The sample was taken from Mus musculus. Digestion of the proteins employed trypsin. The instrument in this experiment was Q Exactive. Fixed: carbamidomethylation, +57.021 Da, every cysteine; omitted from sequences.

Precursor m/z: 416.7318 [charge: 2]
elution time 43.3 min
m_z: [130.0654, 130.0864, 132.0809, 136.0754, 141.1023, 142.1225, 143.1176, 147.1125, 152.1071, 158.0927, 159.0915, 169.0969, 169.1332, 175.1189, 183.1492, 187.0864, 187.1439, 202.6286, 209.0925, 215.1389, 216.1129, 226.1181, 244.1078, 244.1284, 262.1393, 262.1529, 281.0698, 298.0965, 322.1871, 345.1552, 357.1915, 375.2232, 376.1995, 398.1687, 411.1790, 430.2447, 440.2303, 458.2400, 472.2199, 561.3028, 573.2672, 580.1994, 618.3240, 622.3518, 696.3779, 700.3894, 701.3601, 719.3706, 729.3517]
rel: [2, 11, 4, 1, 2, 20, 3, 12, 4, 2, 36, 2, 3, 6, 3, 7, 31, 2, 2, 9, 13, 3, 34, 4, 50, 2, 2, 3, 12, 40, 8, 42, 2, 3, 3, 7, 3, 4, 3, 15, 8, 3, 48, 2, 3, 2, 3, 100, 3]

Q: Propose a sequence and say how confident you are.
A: ITGWLDK (prob. 99%)

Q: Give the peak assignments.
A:
147.1125 y1
262.1393 y2
375.2232 y3
561.3028 y4
618.3240 y5
719.3706 y6
215.1389 b2
458.2400 b4
130.0864 y1-NH3
244.1284 y2-H2O
701.3601 y6-H2O
440.2303 b4-H2O
187.1439 a2
430.2447 a4
216.1129 int GW-CO
244.1078 int GW
345.1552 int TGW
357.1915 int GWL
472.2199 int GWLD
159.0915 immonium W

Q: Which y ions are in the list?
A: y1, y2, y3, y4, y5 and y6.